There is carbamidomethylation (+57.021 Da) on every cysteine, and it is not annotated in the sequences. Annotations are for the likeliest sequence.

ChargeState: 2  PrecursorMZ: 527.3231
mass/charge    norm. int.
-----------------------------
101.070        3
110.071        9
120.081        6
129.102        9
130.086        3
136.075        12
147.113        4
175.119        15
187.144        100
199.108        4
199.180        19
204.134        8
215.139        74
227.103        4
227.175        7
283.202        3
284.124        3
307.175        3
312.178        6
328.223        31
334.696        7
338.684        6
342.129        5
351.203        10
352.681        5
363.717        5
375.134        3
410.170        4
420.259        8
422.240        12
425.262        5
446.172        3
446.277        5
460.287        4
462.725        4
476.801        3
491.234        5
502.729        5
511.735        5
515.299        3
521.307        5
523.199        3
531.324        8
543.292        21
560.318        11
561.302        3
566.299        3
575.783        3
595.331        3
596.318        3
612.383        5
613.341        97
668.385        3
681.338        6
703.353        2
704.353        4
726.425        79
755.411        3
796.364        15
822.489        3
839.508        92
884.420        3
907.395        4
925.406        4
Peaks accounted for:
immonium H 110.071
y1 175.119
a2 187.144
LL-CO internal 199.180
b2 215.139
LL internal 227.175
y5²⁺ 307.175
y2 312.178
b3 328.223
y6²⁺ 363.717
y7²⁺ 420.259
y3 425.262
y8²⁺ 476.801
y5-H2O 595.331
y5-NH3 596.318
y5 613.341
y6 726.425
y7-NH3 822.489
y7 839.508
Top hit: TLLISTLHR
ID confidence: 99%
Mods: none
Molecular formula: C47H84N14O13
Explained intensity: 69%
Bonds covered: 7 of 8
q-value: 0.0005
Protein match: Prolow-density lipoprotein receptor-related protein 1 (LRP1, Q07954)
Position in protein: 3266-3274
Protein's organism: Homo sapiens
Precursor neutral mass: 1052.632 Da

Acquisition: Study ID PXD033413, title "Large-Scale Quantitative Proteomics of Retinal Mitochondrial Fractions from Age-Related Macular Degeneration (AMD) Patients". In terms of species, the sample is from Homo sapiens. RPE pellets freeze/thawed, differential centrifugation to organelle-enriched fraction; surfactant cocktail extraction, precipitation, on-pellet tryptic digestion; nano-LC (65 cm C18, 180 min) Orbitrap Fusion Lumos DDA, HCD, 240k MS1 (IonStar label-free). Conditions of this sample: material: retinal pigment epithelium, organelle-enriched fraction; clinical group: early AMD (Minnesota Grading System stage 2). Protease: trypsin. Measured on Orbitrap Fusion Lumos.